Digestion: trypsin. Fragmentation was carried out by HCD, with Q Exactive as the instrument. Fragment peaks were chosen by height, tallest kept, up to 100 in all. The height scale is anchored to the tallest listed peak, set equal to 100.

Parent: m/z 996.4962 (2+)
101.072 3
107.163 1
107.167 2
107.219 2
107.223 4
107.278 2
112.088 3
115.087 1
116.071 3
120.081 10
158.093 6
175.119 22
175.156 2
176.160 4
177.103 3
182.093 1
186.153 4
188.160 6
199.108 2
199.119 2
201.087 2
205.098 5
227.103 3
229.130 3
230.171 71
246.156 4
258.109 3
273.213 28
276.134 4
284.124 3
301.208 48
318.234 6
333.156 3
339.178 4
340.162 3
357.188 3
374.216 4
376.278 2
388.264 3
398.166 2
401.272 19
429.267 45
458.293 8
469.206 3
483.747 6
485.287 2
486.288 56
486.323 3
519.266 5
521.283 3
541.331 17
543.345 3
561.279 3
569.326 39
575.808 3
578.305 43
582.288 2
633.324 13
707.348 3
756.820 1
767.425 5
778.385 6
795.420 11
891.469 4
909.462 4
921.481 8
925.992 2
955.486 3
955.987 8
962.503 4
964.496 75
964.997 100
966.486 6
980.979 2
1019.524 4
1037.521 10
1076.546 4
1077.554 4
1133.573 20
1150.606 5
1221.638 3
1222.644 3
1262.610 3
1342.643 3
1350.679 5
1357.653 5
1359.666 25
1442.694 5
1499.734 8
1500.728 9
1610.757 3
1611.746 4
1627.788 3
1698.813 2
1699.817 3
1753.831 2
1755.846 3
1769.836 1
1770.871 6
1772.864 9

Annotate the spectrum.
y1 +R	175.12
y2 +A	246.16
y3 +Q	374.22
y4 +F	521.28
y5 +G	578.31
y6 +E	707.35
y7 +A	778.39
y8 +L	891.47
y9 +A	962.50
y10 +G	1019.52
y11 +G	1076.55
y12 +G	1133.57
y13 +E	1262.61
y14 +P	1359.67
b1 +(+229.16)-A	301.21
b2 +Q	429.27
b3 +G	486.29
b4 +M(+15.99)	633.32
y1-NH3	158.09
y2-NH3	229.13
y3-NH3	357.19
y5-NH3	561.28
y14-NH3	1342.64
y16-CH4SO	1499.73
y17-CH4SO	1627.79
b4-CH4SO	569.33
b6-CH4SO	795.42
b8-CH4SO	909.46
b9-CH4SO	966.49
b10-CH4SO	1037.52
b11-CH4SO	1150.61
b12-CH4SO	1221.64
b13-CH4SO	1350.68
a1	273.21
a2	401.27
a3	458.29
precursor-CH4SO++	964.50
internal GF-CO	177.10
internal PE-CO	199.11
internal AE	201.09
internal GF	205.10
internal PE	227.10
internal AEG	258.11
internal FQ	276.13
internal PEG	284.12
internal GFQ	333.16
internal PEGGG	398.17
internal PEGGGA	469.21
imm. Q	101.07
imm. R-NH3	112.09
imm. F	120.08
cleaved tag	230.17
precursor-CH4SO++ isotope	965.00
y11 isotope	1077.55
b12-CH4SO isotope	1222.64
y16-CH4SO isotope	1500.73

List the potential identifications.
(+229.16)-AQGM(+15.99)PEGGGALAEGFQAR, 0.99

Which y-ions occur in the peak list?
y1, y2, y3, y4, y5, y6, y7, y8, y9, y10, y11, y12, y13 and y14.

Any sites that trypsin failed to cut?
None.